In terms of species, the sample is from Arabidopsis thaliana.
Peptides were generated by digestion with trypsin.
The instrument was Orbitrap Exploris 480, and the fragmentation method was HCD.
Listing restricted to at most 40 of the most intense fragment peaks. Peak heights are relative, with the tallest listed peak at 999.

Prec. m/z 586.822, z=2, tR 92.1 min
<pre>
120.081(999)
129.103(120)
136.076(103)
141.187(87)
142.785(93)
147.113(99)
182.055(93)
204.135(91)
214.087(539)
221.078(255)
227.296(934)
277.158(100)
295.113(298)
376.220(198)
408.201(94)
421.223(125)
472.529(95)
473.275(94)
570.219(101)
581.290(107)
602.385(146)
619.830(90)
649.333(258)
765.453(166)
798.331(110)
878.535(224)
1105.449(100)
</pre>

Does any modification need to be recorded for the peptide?
Yes. On the peptide: oxidation on M2.

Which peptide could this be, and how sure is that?
#1 FM(ox)LYLLTAGK [99%]

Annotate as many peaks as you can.
120.081: imm F, 295.113: b2, 878.535: y8, 376.220: y4, 765.453: y7, 602.385: y6, 129.103: y1-H2O, 136.076: imm Y, 277.158: int LY, 147.113: y1, 408.201: b3, 204.135: y2

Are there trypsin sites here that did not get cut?
It has none.

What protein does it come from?
3-oxoacyl-[acyl-carrier-protein] synthase II, chloroplastic (KAS2, Q9C9P4), residues 200 to 209; it is shared, with other genes numbering 2.

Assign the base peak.
The peak at m/z 120.081 is the ion imm F, which here means the immonium ion of phenylalanine.